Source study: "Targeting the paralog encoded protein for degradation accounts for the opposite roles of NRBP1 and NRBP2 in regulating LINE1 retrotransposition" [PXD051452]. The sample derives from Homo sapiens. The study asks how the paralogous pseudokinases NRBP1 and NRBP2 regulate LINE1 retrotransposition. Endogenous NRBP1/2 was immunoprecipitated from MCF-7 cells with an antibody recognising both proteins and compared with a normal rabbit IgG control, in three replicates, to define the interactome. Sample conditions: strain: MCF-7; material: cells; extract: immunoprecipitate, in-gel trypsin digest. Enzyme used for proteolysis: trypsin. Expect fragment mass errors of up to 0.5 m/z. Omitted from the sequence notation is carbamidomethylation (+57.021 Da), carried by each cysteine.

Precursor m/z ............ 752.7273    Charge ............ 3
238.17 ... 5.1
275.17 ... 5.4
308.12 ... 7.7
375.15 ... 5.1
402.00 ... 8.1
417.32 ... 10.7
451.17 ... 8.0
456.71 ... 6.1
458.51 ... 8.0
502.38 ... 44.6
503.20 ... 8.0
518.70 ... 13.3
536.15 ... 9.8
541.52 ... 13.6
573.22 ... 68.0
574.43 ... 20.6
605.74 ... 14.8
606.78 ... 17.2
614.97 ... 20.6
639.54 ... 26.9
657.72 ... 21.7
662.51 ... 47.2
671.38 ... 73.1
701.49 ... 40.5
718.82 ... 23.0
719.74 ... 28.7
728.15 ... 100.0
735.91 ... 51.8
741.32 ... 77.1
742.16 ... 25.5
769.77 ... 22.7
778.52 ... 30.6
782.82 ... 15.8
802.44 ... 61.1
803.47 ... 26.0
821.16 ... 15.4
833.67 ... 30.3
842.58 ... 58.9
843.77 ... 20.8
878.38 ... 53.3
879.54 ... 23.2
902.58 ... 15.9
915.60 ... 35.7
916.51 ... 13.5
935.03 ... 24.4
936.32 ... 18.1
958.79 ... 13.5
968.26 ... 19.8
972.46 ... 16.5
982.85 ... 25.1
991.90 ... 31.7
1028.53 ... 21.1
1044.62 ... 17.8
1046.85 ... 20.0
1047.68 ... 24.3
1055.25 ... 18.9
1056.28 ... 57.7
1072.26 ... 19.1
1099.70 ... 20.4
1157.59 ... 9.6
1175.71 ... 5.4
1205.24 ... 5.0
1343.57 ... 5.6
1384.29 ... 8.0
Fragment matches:
m/z 275.17: y2 +QK
m/z 502.38: y4 +NL
m/z 573.22: y5 +A
m/z 701.49: y6 +Q
m/z 802.44: y7 +T
m/z 402.00: y7^2
m/z 915.60: y8 +L
m/z 458.51: y8^2
m/z 1044.62: y9 +E
m/z 1157.59: y10 +L
m/z 972.46: y17^2
m/z 1028.53: y18^2 +L
m/z 1072.26: y19^2 +S
m/z 451.17: b8^2
m/z 1099.70: b10 +AQ
m/z 606.78: b11^2 +L
m/z 671.38: b12^2 +E
m/z 728.15: b13^2 +L
m/z 778.52: b14^2 +T
m/z 842.58: b15^2 +Q
m/z 878.38: b16^2 +A
m/z 935.03: b17^2 +N
m/z 991.90: b18^2 +L
m/z 541.52: b10-18^2
m/z 833.67: b15-18^2
m/z 982.85: b18-18^2
m/z 1046.85: b19-18^2
m/z 662.51: b6 or b12-18^2
m/z 503.20: y4 iso1
m/z 803.47: y7 iso1
m/z 916.51: y8 iso1
Peptide matches:
#1 LSLSNM[+15.9949]HTAQLELTQANLQK (0.99)
Formula: C95H162N28O33S
Mass error: +0.9 ppm
Explained intensity: 59%
Organism: Homo sapiens
Precursor neutral mass: 2255.160 Da